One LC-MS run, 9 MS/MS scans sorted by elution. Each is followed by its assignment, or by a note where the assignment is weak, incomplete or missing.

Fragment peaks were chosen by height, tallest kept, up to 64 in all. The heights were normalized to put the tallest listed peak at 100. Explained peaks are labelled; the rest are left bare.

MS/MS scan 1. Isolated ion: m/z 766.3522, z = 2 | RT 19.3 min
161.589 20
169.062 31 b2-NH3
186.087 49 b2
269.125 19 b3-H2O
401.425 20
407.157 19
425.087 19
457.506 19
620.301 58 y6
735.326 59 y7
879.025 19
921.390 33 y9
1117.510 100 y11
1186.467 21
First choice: GQTQPVADN(+0.98)STEAGR
P(correct): 0.90
PTMs: deamidation on N9 | Elemental formula: C60H98N20O27 | Share of listed intensity explained: 72% | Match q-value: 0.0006 | Protein: Outer membrane protein, OmpA/MotB family(Modular protein) (ompA, Q1LJN5) | Precursor neutral mass: 1530.690 Da

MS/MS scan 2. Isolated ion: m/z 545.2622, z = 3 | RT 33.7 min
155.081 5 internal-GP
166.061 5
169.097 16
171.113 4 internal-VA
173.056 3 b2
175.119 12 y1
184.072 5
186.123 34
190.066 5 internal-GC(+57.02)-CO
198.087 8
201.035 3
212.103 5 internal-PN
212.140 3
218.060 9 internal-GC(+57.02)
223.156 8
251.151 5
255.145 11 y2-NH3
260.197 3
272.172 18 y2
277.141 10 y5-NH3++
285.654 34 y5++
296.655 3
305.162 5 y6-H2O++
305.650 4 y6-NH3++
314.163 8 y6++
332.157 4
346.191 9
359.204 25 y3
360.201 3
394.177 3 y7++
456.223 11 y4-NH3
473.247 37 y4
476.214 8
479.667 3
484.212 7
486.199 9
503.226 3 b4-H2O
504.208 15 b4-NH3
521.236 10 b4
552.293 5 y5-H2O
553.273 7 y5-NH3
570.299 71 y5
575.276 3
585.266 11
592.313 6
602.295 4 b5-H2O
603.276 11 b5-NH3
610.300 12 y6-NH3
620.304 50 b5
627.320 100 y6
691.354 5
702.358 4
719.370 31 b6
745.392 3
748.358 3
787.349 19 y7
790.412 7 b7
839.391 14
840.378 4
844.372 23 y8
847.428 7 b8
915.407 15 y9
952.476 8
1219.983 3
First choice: DGYK(+57.02)VVAGC(+57.02)GPNSPR
P(correct): 0.40
Competing matches: (+57.02)-DGYKVVAGC(+57.02)GPNSPR, probability 0.35
Precursor neutral mass: 1632.765 Da

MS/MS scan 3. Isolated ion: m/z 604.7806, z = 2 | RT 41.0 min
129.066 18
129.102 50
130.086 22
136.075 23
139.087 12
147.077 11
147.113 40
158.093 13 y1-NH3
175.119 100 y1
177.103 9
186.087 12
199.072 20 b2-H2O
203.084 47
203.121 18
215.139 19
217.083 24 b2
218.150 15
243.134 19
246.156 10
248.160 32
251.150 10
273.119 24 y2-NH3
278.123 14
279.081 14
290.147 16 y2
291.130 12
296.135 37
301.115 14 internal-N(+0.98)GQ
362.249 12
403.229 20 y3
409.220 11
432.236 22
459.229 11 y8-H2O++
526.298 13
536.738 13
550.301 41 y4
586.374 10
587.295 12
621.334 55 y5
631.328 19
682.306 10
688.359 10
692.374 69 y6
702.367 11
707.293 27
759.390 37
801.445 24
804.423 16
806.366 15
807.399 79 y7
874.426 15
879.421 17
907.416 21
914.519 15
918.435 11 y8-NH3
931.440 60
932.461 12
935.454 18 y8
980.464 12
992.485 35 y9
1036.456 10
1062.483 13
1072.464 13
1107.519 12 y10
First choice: TN(+0.98)GQDAAFIDR
P(correct): 0.99
PTMs: deamidation on N2 | Elemental formula: C50H77N15O20 | Share of listed intensity explained: 38% | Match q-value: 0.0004 | Protein: Gamma-glutamyl phosphate reductase (proA, Q1LJ33) | Precursor neutral mass: 1207.547 Da

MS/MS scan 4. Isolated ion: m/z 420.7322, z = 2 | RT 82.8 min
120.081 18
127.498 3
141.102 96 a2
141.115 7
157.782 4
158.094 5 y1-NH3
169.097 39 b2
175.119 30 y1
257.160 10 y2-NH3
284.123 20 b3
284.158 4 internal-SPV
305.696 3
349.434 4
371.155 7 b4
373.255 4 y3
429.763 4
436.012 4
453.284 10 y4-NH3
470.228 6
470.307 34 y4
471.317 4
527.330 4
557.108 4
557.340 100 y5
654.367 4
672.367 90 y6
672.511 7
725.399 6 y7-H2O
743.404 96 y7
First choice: PADSPVVR
P(correct): 0.99
PTMs: none | Elemental formula: C36H61N11O12 | Share of listed intensity explained: 88% | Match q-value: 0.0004 | Protein: Cytochrome c (Rmet_4636, Q1LEC8) | Precursor neutral mass: 839.450 Da | Peptide ends: one end was not made by the enzyme

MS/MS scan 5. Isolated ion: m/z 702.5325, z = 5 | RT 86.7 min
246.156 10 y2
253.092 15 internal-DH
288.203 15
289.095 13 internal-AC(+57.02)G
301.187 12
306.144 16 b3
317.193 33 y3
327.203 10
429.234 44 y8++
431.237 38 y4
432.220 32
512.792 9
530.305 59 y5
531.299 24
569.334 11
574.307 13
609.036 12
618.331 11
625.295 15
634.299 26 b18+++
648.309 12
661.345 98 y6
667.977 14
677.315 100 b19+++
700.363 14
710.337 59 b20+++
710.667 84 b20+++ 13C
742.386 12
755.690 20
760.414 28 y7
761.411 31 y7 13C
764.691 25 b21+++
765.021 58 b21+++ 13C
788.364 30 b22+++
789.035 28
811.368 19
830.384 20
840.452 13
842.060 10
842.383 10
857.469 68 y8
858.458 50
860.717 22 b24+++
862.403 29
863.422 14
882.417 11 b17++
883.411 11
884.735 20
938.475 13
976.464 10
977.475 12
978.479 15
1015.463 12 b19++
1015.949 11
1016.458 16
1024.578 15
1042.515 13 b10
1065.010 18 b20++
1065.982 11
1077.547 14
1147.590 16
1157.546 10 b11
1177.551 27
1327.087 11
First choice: TGFVHQAVMADHPDLSGHEVYAC(+57.02)GAPVMVNAAR via the M+1 peak
P(correct): 0.99
PTMs: carbamidomethylation on C23 | Elemental formula: C151H231N45O46S3 | Share of listed intensity explained: 59% | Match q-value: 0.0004 | Protein: Ferredoxin:Oxidoreductase FAD/NAD(P)-binding:Oxidoreductase FAD-binding region (Rmet_2861, Q1LJE2) | Precursor neutral mass: 3507.626 Da (M+1 peak)

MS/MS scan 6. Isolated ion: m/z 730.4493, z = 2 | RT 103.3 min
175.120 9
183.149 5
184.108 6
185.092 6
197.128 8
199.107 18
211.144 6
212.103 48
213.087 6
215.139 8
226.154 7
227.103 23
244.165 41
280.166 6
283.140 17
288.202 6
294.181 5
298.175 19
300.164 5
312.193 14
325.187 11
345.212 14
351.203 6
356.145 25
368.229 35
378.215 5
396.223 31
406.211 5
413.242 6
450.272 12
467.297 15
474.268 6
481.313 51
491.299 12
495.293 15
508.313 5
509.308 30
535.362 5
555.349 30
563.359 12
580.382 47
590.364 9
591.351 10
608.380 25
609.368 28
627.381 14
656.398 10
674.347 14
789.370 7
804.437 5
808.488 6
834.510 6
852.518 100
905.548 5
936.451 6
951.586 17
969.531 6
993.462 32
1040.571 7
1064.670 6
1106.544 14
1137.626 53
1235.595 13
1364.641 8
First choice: no reliable match
Precursor neutral mass: 1458.884 Da

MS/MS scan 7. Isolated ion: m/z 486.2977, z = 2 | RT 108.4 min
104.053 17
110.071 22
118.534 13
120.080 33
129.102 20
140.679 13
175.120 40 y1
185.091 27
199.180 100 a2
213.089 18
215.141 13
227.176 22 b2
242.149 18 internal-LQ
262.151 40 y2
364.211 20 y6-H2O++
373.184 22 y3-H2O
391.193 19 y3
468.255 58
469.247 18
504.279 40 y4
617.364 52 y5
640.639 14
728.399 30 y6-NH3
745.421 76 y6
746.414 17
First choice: LLQLLESR
P(correct): 0.99
PTMs: none | Elemental formula: C43H78N12O13 | Share of listed intensity explained: 63% | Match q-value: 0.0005 | Protein: Small ribosomal subunit protein uS4 (rpsD, Q1LI62) | Precursor neutral mass: 970.581 Da | Peptide ends: one end was not made by the enzyme

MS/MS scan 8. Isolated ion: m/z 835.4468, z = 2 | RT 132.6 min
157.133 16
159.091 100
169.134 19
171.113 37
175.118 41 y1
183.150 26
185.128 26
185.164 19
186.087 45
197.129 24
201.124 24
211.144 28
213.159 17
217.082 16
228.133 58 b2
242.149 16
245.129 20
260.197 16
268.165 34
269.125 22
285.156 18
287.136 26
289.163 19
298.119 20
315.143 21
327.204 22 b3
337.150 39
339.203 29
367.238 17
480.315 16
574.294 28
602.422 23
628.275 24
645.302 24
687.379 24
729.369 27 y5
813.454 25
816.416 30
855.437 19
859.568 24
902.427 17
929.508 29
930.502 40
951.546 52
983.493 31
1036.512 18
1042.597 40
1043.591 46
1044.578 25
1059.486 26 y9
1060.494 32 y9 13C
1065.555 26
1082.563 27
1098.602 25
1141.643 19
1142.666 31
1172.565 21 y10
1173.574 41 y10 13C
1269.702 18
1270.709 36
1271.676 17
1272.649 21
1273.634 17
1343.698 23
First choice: LNVAVISAGDYFFPR via the M+1 peak
P(correct): 0.40
Precursor neutral mass: 1668.879 Da (M+1 peak)

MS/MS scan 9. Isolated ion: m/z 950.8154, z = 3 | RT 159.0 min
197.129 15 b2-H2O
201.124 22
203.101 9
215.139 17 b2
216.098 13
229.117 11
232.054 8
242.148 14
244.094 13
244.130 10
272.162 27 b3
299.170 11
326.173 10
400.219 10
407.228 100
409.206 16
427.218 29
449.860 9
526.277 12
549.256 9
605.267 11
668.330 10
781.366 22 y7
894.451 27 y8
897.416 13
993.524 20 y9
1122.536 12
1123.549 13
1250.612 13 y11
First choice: TLGVPVLPNTAGC(+57.02)FTAQEVITTAMMAR via the M+1 peak
P(correct): 0.55
Competing matches: TLGVPVLPN(+0.98)TAGC(+57.02)FTAQEVITTAMMAR, probability 0.05
Precursor neutral mass: 2849.424 Da (M+1 peak)

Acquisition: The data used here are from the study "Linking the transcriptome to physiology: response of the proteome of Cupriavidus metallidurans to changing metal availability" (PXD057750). In terms of species, the sample is from Cupriavidus metallidurans CH34. Recorded for this sample: medium: Tris-buffered mineral salt medium with sodium gluconate. The proteins were cleaved with trypsin. How were the spectra acquired? On Orbitrap Exploris 480, using HCD.